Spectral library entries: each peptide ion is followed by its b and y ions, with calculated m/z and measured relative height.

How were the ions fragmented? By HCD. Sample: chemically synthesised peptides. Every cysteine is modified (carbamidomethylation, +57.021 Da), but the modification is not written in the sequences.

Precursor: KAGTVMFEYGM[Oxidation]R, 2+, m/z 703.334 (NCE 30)
  175.119 = 402 y1
  200.139 = 404 b2
  257.161 = 81 b3
  358.208 = 108 b4
  379.176 = 80 y3
  457.277 = 256 b5
  542.239 = 247 y4
  588.317 = 176 b6
  818.350 = 579 y6
  949.391 = 1000 y7
  1048.459 = 515 y8
  1149.507 = 77 y9
  1206.528 = 690 y10
  1277.565 = 569 y11

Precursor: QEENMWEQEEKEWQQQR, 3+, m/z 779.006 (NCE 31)
  175.119 = 206 y1
  258.108 = 209 b2
  303.178 = 138 y2
  387.151 = 78 b3
  431.236 = 265 y3
  501.759 = 198 y7²⁺
  559.295 = 334 y4
  566.281 = 101 y8²⁺
  630.802 = 70 y9²⁺
  632.234 = 16 b5
  694.831 = 339 y10²⁺
  745.374 = 631 y5
  759.353 = 628 y11²⁺
  852.392 = 1000 y12²⁺
  874.417 = 612 y6
  917.912 = 355 y13²⁺
  974.934 = 265 y14²⁺
  1002.512 = 287 y7
  1039.455 = 350 y15²⁺
  1103.977 = 91 y16²⁺
  1131.554 = 173 y8
  1260.597 = 109 y9
  1388.655 = 76 y10
  1517.698 = 49 y11

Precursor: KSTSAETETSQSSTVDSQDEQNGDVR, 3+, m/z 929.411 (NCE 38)
  175.119 = 193 y1
  274.187 = 1000 y2
  317.182 = 26 b3
  389.214 = 37 y3
  446.236 = 185 y4
  468.219 = 46 b9²⁺
  475.251 = 56 b5
  560.279 = 104 y5
  604.294 = 118 b6
  619.281 = 59 b12²⁺
  688.337 = 130 y6
  705.341 = 96 b7
  817.380 = 223 y7
  834.384 = 180 b8
  932.407 = 212 y8
  935.432 = 132 b9
  1022.464 = 72 b10
  1060.465 = 48 y9
  1147.497 = 210 y10
  1150.522 = 53 b11
  1262.524 = 237 y11
  1306.557 = 32 b25²⁺
  1361.593 = 71 y12
  1462.641 = 38 y13

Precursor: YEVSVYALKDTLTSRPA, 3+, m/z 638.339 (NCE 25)
  187.108 = 194 y2
  266.148 = 9 y5²⁺
  293.113 = 542 b2
  343.209 = 10 y3
  392.182 = 72 b3
  430.241 = 44 y4
  479.214 = 29 b4
  494.775 = 37 y9²⁺
  531.289 = 109 y5
  551.317 = 28 y10²⁺
  578.282 = 10 b5
  586.835 = 50 y11²⁺
  635.322 = 18 b11²⁺
  644.373 = 29 y6
  668.367 = 287 y12²⁺
  691.864 = 9 b12²⁺
  717.901 = 128 y13²⁺
  742.388 = 9 b13²⁺
  745.420 = 32 y7
  761.417 = 511 y14²⁺
  810.951 = 1000 y15²⁺
  860.447 = 84 y8
  863.954 = 14 b15²⁺
  875.473 = 226 y16²⁺
  988.542 = 26 y9
  1101.626 = 12 y10

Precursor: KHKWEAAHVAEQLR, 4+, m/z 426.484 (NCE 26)
  175.119 = 73 y1
  197.632 = 5 b3²⁺
  237.131 = 10 b5³⁺
  266.161 = 90 b2
  273.156 = 5 y4²⁺
  288.203 = 59 y2
  290.671 = 22 b4²⁺
  308.674 = 25 y5²⁺
  330.175 = 102 b8³⁺
  332.186 = 9 y9³⁺
  355.193 = 22 b5²⁺
  358.208 = 48 y6²⁺
  363.198 = 49 b9³⁺
  386.877 = 49 b10³⁺
  390.711 = 4 b6²⁺
  394.256 = 15 b3
  416.262 = 175 y3
  426.230 = 208 b7²⁺
  426.738 = 1000 y7²⁺
  429.891 = 28 b11³⁺
  437.226 = 18 y11³⁺
  462.257 = 27 y8²⁺
  472.577 = 6 b12³⁺
  479.925 = 62 y12³⁺
  494.759 = 617 b8²⁺
  497.775 = 104 y9²⁺
  510.272 = 7 b13³⁺
  525.611 = 713 y13³⁺
  544.293 = 51 b9²⁺
  545.304 = 414 y4
  562.296 = 103 y10²⁺
  579.812 = 18 b10²⁺
  616.341 = 603 y5
  644.333 = 17 b11²⁺
  655.336 = 76 y11²⁺
  708.363 = 12 b12²⁺
  715.410 = 109 y6
  719.383 = 39 y12²⁺
  851.452 = 18 b7
  852.469 = 20 y7
  994.543 = 5 y9